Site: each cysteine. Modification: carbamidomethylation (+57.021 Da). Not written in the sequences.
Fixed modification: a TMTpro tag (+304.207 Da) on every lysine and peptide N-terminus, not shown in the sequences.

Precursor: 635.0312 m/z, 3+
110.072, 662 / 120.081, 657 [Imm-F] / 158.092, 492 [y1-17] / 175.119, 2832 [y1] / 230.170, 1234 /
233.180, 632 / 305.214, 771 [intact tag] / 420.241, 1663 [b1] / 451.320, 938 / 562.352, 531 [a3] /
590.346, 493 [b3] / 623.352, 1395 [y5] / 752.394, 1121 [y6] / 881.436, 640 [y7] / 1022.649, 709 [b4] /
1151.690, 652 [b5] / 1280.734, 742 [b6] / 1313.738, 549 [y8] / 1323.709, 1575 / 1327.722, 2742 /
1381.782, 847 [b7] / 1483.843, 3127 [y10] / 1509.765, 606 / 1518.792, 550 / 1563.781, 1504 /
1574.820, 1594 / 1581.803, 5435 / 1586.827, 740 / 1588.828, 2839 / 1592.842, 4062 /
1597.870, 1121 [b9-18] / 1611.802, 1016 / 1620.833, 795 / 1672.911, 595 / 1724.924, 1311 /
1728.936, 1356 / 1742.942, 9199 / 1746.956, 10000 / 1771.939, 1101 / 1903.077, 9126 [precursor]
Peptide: DGIKEETFSLR
Estimated probability: 99%
PTMs: only the fixed ones
Formula: C72[13C]14H141N17[15N]4O26
Monoisotopic mass: 1902.0708 Da
Precursor error: +0.5 ppm
Explained intensity: 35%
Backbone bonds with an ion: 7 of 10
From protein: Proteasome subunit beta (PSMB1, A0A9F2R961)
Species: Python bivittatus
Precursor neutral mass: 1902.072 Da
Residues whose order the peaks leave open: G2-I3, F8-L10

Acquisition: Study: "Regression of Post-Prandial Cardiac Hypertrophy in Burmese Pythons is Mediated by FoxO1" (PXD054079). Origin (species): Python bivittatus. Sample details: material: heart ventricle tissue; mixed: pooled feeding timepoints (TMT multiplex). Digestion enzyme: trypsin. MS instrument: Q Exactive HF-X. Fragment m/z values are singly charged equivalents where a charge could be assigned, and as recorded otherwise.